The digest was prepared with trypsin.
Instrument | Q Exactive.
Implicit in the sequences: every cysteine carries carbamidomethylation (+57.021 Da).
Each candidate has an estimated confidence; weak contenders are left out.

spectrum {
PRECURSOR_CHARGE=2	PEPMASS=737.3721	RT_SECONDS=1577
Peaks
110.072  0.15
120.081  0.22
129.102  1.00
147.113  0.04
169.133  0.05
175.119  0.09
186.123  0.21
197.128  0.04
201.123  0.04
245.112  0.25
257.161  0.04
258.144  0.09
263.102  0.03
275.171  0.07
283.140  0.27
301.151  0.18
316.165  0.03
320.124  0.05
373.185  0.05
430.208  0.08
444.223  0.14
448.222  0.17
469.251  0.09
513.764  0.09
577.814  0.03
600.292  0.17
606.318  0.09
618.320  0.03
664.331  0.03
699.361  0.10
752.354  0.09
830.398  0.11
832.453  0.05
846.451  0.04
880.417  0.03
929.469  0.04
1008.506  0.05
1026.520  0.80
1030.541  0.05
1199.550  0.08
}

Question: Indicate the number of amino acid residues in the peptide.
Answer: 13 residues in total.

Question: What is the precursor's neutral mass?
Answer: 1472.730 Da, found by subtracting 1.00728 from the m/z and multiplying the difference by 2.

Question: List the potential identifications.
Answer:
1) FDGKPVMVMGHQK (very strong)

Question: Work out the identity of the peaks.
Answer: 110.07 is imm. H, 120.08 is imm. F, 129.10 is y_1-H2O, 147.11 is y_1, 169.13 is PV-CO internal, 186.12 is GK internal, 197.13 is PV internal, 257.16 is y_2-H2O, 258.14 is y_2-NH3, 263.10 is b_2, 275.17 is y_2, 301.15 is DGK internal, 320.12 is b_3, 430.21 is b_4-H2O, 448.22 is b_4, 469.25 is y_4, 513.76 is y_9^2, 577.81 is y_10^2, 600.29 is y_5, 606.32 is y_11^2, 699.36 is y_6, 830.40 is y_7, 929.47 is y_8, 1026.52 is y_9

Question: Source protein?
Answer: Acetyl-coenzyme A carboxylase carboxyl transferase subunit alpha (accA, Q1D555), residues 108 to 120.

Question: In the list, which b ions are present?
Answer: b2, b3 and b4.

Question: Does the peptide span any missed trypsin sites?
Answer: No site was missed.